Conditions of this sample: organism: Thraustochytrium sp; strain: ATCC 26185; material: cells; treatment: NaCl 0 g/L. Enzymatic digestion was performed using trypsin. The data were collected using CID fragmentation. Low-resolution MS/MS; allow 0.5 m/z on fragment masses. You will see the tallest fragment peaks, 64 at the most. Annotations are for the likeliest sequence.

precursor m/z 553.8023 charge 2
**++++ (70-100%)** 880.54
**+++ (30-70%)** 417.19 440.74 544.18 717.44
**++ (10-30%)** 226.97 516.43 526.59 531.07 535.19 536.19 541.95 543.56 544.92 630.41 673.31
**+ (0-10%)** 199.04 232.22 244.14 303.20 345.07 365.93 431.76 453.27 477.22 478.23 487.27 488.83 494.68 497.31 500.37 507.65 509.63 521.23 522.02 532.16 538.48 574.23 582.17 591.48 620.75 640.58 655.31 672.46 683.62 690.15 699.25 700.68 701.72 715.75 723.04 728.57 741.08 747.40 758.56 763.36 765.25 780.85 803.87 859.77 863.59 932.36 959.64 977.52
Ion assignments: 303.20 [y2] | 417.19 [y3] | 431.76 [y7-H2O++] | 440.74 [y7++] | 497.31 [y8++] | 516.43 [y4] | 544.92 [p-H2O++] | 591.48 [b5] | 630.41 [y5] | 672.46 [b6-H2O] | 717.44 [y6] | 880.54 [y7]
Shortlist:
  LLYSNVNQR 99%
Elemental formula: C48H79N15O15
Matched intensity: 48%
Backbone bonds with an ion: 7 of 8
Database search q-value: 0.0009
Residues the ladder does not order: Q8-R9